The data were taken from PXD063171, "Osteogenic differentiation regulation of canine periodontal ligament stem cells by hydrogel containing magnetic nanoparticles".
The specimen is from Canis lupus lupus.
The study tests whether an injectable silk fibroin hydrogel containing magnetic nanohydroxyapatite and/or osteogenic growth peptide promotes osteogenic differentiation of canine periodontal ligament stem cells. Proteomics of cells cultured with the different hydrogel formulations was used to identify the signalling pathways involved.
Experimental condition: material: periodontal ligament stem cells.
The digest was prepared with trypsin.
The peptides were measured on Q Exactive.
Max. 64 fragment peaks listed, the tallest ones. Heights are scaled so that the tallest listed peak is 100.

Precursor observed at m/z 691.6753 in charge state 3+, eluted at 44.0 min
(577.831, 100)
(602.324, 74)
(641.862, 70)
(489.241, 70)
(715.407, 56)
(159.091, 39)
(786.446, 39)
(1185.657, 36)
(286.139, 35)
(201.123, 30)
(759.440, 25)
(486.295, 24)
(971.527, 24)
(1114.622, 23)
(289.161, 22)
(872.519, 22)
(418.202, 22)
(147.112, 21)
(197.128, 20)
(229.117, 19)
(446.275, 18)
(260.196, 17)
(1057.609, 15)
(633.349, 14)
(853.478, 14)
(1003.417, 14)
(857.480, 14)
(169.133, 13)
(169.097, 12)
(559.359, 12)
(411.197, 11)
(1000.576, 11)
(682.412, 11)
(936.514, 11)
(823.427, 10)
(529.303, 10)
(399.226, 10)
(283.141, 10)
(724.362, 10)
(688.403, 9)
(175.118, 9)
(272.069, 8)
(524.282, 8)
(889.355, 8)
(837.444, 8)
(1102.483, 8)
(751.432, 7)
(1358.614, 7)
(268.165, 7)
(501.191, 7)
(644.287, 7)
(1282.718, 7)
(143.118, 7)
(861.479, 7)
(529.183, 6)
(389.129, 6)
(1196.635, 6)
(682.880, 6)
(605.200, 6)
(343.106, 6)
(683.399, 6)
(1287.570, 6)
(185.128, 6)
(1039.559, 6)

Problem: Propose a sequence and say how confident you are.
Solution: DLGLSESGEDVNAAILAEGGR [secure, 99%]

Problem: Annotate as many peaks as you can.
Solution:
602.324,y6
489.241,y5
715.407,y7
786.446,y8
286.139,b3
201.123,a2
971.527,y10
289.161,y3
418.202,y4
229.117,b2
1003.417,b10
857.480,y9
399.226,b4
175.118,y1
1102.483,b11
1358.614,b14
389.129,SGED internal
1287.570,b13
Likely also present: VPANQLAEIWLK/2 at m/z 691.40, with y1 147.112, b2 197.128, y2 260.196, b3 268.165, y3 446.275, y4 559.359, y5 688.403, y6 759.440, b8 823.427, y7 872.519, b9 936.514, y8 1000.576, y9 1114.622, y10 1185.657, y11 1282.718